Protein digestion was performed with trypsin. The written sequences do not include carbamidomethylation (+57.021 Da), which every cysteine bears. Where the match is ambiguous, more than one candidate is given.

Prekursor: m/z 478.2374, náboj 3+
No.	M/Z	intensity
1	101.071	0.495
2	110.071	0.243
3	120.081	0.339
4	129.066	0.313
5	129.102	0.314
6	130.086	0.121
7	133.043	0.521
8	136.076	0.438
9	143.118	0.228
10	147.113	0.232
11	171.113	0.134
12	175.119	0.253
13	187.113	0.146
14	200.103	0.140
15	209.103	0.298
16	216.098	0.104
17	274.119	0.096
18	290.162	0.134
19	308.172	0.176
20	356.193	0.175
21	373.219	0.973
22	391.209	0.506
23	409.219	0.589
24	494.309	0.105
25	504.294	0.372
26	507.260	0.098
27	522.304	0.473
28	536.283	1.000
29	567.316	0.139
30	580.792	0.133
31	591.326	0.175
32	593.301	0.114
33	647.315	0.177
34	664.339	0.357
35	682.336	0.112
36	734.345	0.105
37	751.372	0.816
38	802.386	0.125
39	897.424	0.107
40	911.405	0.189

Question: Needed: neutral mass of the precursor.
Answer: 1431.690 Da, where the mass equals 3 times (m/z − 1.00728).

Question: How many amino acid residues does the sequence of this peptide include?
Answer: The peptide has 12 residues.

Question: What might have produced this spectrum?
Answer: HAVTICSQYPTR, probability 99%

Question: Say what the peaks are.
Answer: y4 536.283; y3 373.219; y6 751.372; b4 409.219; imm. C(cam) 133.043; b4-H2O 391.209; imm. Q 101.071; b5 522.304; imm. Y 136.076; b5-H2O 504.294; y5 664.339; b2 209.103; y1 175.119; imm. H 110.071; int(AV-CO) 143.118; y7 911.405; y5-NH3 647.315; b3 308.172; y3-NH3 356.193; y3(2+) 187.113; b3-H2O 290.162; int(AV) 171.113; b6 682.336; b8 897.424; a5 494.309; y6-NH3 734.345; int(SQ) 216.098; int(IC) 274.119

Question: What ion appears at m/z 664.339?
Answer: The signal at m/z 664.339 corresponds to y5, namely the last 5 residues (QYPTR), charge 1+.

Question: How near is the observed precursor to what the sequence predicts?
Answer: Since the calculated m/z is 478.2382, the error works out to -1.8 ppm.

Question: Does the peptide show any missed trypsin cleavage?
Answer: Missed cleavages: none.

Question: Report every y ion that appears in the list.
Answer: y1, y3, y4, y5, y6 and y7.